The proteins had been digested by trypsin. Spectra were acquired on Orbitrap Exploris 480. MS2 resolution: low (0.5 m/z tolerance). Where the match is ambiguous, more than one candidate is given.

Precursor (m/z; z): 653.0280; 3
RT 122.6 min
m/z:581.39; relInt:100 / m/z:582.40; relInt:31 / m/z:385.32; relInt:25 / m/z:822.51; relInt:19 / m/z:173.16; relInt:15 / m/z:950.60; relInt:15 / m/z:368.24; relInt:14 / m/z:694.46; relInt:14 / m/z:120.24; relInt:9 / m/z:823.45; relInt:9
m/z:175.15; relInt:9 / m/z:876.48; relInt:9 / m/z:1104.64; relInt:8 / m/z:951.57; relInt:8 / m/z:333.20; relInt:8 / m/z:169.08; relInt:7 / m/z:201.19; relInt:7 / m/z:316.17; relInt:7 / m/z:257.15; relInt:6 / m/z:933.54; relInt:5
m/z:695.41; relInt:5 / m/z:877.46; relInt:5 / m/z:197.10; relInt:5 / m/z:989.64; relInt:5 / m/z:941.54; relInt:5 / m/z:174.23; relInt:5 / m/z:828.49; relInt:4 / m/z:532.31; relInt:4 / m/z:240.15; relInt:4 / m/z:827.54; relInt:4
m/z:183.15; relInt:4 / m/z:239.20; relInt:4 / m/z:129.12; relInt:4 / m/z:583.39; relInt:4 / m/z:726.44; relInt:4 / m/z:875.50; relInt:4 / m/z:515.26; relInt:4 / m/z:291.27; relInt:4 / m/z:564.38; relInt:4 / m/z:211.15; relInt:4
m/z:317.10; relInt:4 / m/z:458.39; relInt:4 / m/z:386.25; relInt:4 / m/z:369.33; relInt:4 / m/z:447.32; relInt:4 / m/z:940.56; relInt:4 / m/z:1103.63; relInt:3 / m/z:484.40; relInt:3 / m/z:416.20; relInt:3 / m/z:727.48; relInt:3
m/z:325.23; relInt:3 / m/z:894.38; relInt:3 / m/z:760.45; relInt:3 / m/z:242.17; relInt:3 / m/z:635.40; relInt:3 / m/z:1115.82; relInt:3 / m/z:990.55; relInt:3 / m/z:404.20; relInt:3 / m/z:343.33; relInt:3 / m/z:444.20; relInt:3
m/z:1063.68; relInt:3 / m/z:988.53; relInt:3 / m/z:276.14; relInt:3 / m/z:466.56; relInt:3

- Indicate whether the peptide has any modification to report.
  No, none to report.

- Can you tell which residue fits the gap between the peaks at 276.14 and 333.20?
  The gap equals 57.06 and corresponds to glycine (G), which has a residue mass of 57.02.

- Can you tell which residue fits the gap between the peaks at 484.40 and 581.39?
  Observed difference: 96.99. Matching residue: proline (P). Residue mass: 97.05.

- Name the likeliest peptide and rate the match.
  GAFGQAFNTLQQLPVPIR
How sure: 0.99
Competing matches: none close

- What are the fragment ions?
  175.15: y1; 385.32: y3; 484.40: y4; 581.39: y5; 694.46: y6; 822.51: y7; 950.60: y8; 1063.68: y9; 129.12: b2; 276.14: b3; 333.20: b4; 894.38: b9; 368.24: y3-17; 564.38: y5-17; 933.54: y8-17; 444.20: b5-17; 515.26: b6-17; 876.48: b9-18; 120.24: F immonium; 369.33: y3-17 iso1; 386.25: y3 iso1; 582.40: y5 iso1; 695.41: y6 iso1; 823.45: y7 iso1; 877.46: b9-18 iso1; 951.57: y8 iso1

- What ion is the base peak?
  Peak at m/z 581.39, assigned y5: the last 5 residues (PVPIR), charge 1+.